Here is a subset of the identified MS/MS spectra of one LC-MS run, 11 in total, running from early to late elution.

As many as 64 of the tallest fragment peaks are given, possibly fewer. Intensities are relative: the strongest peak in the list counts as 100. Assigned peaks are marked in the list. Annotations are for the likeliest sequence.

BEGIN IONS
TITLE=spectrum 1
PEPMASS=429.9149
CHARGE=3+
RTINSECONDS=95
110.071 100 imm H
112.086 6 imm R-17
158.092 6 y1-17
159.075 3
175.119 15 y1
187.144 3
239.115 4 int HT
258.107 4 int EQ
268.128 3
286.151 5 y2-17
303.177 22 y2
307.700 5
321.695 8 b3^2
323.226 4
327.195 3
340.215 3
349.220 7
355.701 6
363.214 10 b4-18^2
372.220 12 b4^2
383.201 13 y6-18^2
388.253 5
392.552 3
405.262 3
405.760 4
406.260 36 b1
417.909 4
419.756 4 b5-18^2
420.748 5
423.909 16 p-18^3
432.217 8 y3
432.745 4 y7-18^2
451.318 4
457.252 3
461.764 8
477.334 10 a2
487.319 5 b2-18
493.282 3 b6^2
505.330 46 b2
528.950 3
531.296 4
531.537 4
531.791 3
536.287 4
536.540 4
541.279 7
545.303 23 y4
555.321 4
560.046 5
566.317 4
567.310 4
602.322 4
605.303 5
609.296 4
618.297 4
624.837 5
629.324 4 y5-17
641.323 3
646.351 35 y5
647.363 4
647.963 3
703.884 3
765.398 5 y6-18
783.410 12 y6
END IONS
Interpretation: (+304.21)-TVHTLEQR (secure, 99%)
Precursor error: -3.0 ppm
Protein: Probable E3 ubiquitin-protein ligase HECTD4 (HECTD4, Q9Y4D8)

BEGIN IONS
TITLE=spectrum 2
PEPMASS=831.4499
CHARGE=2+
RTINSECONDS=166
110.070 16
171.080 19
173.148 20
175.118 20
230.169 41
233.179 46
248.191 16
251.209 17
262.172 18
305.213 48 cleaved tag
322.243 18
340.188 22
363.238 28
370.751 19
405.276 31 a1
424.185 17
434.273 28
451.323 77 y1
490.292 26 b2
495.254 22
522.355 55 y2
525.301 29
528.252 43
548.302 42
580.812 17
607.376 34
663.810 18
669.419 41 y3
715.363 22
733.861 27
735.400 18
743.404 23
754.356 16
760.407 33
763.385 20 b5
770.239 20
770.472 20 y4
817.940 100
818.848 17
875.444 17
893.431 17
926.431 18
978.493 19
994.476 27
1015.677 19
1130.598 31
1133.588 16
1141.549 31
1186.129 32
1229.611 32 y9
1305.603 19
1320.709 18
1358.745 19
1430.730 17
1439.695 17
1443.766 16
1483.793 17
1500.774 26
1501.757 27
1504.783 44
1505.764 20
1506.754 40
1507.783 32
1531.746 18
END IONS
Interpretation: (+304.21)-QGGESETFAK(+304.21) (secure, 99%)
Precursor error: -3.9 ppm
Protein: Mothers against decapentaplegic homolog 4 (SMAD4, Q13485)

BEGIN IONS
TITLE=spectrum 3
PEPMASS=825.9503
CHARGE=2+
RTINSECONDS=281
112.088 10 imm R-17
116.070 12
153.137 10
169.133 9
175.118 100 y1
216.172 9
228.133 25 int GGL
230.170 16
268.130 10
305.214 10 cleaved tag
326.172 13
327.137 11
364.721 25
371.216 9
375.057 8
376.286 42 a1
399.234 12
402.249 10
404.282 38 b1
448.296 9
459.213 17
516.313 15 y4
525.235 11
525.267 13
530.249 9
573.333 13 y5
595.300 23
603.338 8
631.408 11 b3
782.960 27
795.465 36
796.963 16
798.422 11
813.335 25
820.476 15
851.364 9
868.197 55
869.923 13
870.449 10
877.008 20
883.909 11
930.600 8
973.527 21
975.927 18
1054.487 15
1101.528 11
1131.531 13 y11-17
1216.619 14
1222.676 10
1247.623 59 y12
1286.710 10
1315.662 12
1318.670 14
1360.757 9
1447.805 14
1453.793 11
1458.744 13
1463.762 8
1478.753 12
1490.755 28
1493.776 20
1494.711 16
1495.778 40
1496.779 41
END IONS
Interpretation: (+304.21)-VVQESSSGGLLDR (probable, 90%)
Precursor error: -2.9 ppm
Protein: Glutaminase liver isoform, mitochondrial (GLS2, Q9UI32)

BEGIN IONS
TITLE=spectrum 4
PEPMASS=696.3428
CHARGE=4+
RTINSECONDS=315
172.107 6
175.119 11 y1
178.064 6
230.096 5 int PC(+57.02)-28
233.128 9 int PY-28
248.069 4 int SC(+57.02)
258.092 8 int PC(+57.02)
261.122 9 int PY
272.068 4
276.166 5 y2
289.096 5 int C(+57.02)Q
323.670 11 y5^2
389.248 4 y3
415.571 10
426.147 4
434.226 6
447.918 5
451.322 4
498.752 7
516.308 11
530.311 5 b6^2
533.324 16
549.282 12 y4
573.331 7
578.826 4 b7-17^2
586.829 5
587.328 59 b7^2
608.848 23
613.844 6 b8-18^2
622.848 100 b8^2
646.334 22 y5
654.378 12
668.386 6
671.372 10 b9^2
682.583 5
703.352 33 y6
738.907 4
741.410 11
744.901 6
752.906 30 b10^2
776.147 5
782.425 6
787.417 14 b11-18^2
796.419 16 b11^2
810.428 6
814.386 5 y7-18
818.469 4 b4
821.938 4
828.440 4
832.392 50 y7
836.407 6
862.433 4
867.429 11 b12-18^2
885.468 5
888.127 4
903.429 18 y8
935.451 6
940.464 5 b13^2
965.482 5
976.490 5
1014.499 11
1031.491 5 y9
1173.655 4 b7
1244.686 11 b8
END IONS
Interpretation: (+304.21)-LRDEQLNAPYSC(+57.02)QAEGPC(+57.02)LTR (secure, 98%)
Precursor error: -2.8 ppm
Protein: Threonine--tRNA ligase 2, cytoplasmic (TARS3, A2RTX5)

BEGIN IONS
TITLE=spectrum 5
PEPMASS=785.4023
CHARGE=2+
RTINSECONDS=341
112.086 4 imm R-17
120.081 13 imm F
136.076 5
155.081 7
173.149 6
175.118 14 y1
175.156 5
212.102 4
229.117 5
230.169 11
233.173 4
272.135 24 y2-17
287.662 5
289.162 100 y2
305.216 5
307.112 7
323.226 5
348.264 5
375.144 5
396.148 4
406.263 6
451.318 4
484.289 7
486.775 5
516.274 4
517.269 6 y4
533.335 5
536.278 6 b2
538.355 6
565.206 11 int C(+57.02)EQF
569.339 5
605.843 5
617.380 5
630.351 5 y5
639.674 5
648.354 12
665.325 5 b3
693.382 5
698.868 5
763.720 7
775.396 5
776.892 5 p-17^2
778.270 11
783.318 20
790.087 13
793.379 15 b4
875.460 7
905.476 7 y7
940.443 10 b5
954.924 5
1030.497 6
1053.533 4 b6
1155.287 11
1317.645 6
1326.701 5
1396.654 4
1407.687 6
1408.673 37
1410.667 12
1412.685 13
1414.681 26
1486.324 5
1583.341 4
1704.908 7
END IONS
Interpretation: (+304.21)-AC(+57.02)EQFLLDNR (secure, 99%)
Precursor error: -2.6 ppm
Protein: Isoform 2 of Acyl-coenzyme A thioesterase 11 (ACOT11, Q8WXI4-2)

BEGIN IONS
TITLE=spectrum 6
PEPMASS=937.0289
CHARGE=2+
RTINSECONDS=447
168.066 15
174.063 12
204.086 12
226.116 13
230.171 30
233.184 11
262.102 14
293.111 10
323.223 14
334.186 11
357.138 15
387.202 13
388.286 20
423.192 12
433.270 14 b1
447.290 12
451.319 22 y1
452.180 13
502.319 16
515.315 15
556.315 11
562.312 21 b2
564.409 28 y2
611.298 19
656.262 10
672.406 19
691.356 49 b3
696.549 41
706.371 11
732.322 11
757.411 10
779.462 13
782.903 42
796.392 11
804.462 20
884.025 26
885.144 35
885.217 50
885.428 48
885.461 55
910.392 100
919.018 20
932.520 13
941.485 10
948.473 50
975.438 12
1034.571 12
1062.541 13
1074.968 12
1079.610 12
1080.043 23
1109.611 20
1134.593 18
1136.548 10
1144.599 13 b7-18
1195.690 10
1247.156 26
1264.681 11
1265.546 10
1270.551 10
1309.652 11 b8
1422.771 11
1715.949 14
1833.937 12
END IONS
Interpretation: (+304.21)-QEEIQETFIK(+304.21) (probable, 90%)
Precursor error: -3.1 ppm
Protein: DmX-like protein 1 (DMXL1, Q9Y485)

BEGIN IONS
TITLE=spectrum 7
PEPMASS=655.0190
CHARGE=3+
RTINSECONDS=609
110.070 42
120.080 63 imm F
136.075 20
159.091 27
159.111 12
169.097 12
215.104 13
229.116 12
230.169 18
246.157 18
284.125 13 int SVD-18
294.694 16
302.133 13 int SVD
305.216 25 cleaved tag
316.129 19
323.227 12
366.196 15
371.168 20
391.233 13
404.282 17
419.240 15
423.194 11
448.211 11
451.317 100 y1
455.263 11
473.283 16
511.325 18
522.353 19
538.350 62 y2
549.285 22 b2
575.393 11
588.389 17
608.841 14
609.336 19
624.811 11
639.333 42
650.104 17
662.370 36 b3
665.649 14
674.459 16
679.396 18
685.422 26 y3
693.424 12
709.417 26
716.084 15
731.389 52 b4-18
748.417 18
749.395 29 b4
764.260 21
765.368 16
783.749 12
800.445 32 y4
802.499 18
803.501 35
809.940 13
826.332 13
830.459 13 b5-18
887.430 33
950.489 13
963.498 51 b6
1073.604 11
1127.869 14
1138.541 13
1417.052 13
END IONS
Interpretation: (+304.21)-DEISVDSLDFSK(+304.21) (secure, 99%)
Precursor error: -4.6 ppm
Protein: Serine/threonine-protein phosphatase 2A 55 kDa regulatory subunit B beta isoform (PPP2R2B, Q00005)

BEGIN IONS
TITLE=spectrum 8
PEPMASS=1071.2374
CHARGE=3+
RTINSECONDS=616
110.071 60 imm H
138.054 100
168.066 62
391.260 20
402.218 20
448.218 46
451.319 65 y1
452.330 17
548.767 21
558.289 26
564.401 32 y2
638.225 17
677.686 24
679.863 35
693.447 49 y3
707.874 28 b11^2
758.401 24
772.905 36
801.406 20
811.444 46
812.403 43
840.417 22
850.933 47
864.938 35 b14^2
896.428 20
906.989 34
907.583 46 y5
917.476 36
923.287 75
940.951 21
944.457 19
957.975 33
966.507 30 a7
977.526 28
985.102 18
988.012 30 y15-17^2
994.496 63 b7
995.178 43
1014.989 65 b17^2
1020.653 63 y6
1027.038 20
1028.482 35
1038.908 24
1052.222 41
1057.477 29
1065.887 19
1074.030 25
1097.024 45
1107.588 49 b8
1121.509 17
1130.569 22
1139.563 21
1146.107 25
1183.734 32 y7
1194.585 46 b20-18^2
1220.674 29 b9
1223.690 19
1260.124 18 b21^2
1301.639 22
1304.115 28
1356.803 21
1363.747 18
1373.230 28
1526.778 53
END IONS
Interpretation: (+304.21)-TSESEGVILHGEGQQGDYITLELK(+304.21) (probable, 90%)
Precursor error: -0.1 ppm
Protein: Contactin-associated protein-like 2 (CNTNAP2, Q9UHC6)

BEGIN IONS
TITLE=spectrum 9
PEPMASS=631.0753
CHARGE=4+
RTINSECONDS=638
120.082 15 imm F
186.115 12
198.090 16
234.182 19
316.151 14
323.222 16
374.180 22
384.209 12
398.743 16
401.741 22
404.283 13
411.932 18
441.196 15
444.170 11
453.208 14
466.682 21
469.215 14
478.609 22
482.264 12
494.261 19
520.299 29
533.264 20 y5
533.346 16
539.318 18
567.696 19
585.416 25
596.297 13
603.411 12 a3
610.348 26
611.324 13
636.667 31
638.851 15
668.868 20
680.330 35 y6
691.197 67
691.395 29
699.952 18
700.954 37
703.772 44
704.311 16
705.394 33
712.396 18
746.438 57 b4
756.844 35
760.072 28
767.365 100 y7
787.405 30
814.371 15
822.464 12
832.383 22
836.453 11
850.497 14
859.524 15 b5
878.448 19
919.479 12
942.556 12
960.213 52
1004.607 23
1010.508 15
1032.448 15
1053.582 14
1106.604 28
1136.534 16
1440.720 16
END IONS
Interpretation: (+304.21)-INVDIPEEANQNLSFGATER (probable, 90%)
Precursor error: -2.4 ppm
Protein: Leucine-rich repeat-containing protein 40 (LRRC40, Q9H9A6)

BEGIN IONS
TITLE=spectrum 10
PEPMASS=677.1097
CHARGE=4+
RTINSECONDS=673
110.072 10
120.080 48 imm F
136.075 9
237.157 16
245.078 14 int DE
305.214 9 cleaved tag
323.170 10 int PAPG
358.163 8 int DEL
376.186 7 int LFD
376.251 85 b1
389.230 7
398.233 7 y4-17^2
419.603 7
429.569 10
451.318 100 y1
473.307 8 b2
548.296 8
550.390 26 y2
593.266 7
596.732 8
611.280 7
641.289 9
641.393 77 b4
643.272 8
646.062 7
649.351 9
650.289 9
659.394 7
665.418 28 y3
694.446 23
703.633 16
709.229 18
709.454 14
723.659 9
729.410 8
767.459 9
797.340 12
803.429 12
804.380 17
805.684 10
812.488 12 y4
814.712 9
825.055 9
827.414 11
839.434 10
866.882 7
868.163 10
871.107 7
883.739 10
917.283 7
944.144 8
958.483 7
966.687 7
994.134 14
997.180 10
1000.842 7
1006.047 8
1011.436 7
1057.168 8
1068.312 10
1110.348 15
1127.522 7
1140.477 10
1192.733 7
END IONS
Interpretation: (+304.21)-APPAPGPASGGSGEVDELFDVK(+304.21) (probable, 90%)
Precursor error: -4.0 ppm
Protein: Coatomer subunit epsilon (COPE, O14579)

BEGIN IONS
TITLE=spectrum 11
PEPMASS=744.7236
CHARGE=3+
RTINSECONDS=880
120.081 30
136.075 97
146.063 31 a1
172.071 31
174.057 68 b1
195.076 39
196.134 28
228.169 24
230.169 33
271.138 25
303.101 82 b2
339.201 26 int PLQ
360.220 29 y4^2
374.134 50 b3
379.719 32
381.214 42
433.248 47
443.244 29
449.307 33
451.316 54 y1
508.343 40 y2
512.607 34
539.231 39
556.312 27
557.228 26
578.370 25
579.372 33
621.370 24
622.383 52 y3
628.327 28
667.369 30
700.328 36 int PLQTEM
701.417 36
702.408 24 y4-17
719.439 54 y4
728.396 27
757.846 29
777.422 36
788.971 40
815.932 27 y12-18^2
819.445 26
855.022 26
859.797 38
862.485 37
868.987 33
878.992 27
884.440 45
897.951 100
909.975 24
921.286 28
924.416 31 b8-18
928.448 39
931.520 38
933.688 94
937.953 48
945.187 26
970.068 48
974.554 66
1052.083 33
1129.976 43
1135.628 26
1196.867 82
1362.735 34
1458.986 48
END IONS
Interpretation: (+42.01)-MEAPLQTEMVELVPNGK(+304.21) (probable, 90%)
Precursor error: -0.6 ppm
Protein: Sodium-coupled neutral amino acid transporter 3 (SLC38A3, Q99624)

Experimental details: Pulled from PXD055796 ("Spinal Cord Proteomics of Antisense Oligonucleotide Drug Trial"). Organism: Homo sapiens. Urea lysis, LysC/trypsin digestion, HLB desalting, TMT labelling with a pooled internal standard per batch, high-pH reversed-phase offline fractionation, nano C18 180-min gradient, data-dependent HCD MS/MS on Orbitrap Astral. Sample conditions: run type: fraction series; material: spinal cord tissue; extract: high-pH reversed-phase peptide fraction; fraction: 62. The protease here was trypsin. MS/MS on Orbitrap Astral, fragmentation by HCD.